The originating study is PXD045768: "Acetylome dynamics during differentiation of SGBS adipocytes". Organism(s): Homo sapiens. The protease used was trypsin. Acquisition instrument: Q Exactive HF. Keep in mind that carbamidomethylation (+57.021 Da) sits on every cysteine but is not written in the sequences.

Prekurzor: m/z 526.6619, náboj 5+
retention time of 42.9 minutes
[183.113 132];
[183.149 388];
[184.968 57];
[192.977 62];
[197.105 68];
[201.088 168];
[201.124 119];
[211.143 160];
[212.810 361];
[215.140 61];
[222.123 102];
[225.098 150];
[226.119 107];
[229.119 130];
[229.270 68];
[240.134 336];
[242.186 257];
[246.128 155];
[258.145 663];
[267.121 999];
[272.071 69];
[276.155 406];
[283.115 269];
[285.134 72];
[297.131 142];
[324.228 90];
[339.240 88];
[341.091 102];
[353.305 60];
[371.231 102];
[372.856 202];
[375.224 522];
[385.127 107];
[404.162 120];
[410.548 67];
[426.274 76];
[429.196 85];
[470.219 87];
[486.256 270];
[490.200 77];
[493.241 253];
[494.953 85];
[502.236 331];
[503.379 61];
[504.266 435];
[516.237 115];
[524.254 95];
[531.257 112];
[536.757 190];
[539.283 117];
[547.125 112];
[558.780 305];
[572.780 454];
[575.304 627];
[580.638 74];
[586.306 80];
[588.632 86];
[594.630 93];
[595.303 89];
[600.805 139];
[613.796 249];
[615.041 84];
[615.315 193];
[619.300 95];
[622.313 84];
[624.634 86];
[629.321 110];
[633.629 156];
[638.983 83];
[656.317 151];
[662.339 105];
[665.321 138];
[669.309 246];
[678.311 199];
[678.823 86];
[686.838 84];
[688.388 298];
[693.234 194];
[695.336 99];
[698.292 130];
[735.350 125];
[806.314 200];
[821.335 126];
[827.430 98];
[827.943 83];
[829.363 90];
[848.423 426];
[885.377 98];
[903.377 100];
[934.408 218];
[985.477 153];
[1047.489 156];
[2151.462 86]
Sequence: LKECCDKPLLEK(carb)SHCIAEVEK, probable, 85% / something unlisted, unlikely, 15%
Calculated mass: 2628.2710 Da; Precursor mass error: +0.8 ppm; Explained intensity: 50%; Bond coverage: 17 of 20; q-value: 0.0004; Protein match: Albumin (ALB, P02769); Protein positions: 298-318; Neutral mass: 2628.273 Da; Order not shown by the fragments: L1-K2, C5-D6, E20-K21
Assignments:
- internal-PL-CO, 183.149
- internal-SH-CO, 197.105
- internal-AE, 201.088
- internal-EV-CO, 201.124
- internal-PL, 211.143
- internal-SH, 225.098
- internal-EV, 229.119
- b2, 242.186
- y2-H2O, 258.145
- y2, 276.155
- internal-PLL, 324.228
- internal-KPL, 339.240
- b3, 371.231
- y3, 375.224
- internal-SHC, 385.127
- internal-CDK, 404.162
- internal-AEVE, 429.196
- y4-H2O, 486.256
- y8^2, 493.241
- y4, 504.266
- b8^2, 516.237
- b4, 531.257
- y9^2, 536.757
- b9^2, 572.780
- y5, 575.304
- b14^3, 594.630
- y10-NH3^2, 613.796
- y10^2, 622.313
- b10^2, 629.321
- y11-NH3^2, 678.311
- y11^2, 686.838
- y6, 688.388
- b6, 806.314
- y7, 848.423
- b7, 934.408
- y8, 985.477